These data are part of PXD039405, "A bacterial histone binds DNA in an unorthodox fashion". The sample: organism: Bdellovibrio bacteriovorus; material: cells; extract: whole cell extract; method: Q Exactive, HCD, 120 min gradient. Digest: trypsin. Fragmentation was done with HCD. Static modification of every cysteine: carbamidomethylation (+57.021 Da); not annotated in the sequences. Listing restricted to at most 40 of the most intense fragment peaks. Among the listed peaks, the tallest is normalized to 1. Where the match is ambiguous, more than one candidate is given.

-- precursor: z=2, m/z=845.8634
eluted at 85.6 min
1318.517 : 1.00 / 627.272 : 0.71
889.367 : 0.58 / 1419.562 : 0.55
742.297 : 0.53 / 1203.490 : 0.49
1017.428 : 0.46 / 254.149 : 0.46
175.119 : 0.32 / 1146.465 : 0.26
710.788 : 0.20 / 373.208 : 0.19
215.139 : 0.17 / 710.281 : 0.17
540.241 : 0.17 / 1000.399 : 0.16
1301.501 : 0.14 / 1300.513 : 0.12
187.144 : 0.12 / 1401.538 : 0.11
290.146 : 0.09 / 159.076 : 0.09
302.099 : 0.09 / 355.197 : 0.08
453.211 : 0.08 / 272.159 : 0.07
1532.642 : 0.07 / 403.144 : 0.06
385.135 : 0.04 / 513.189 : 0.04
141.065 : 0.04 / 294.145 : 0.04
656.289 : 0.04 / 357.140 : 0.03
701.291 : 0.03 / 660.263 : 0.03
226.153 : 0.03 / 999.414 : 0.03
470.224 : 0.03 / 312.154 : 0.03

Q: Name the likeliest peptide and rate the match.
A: GTLTN[Deamidated]GEQFDSSYDR (0.99)

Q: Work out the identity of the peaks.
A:
  175.119 y1
  290.146 y2
  453.211 y3
  540.241 y4
  627.272 y5
  742.297 y6
  889.367 y7
  1017.428 y8
  1146.465 y9
  1203.490 y10
  1318.517 y11
  1419.562 y12
  710.281 y12++
  1532.642 y13
  159.076 b2
  272.159 b3
  373.208 b4
  999.414 y8-H2O
  1000.399 y8-NH3
  1300.513 y11-H2O
  1301.501 y11-NH3
  1401.538 y12-H2O
  141.065 b2-H2O
  254.149 b3-H2O
  355.197 b4-H2O
  470.224 b5-H2O
  656.289 b7-H2O
  187.144 int. TL-CO
  215.139 int. TL
  302.099 int. N[Deamidated]GE
  403.144 int. TN[Deamidated]GE
  710.788 y12++ isotope

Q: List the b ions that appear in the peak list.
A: b2, b3 and b4.

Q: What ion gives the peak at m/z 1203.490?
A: m/z 1203.490 is due to y10, that is, the last 10 residues (GEQFDSSYDR), charge 1+.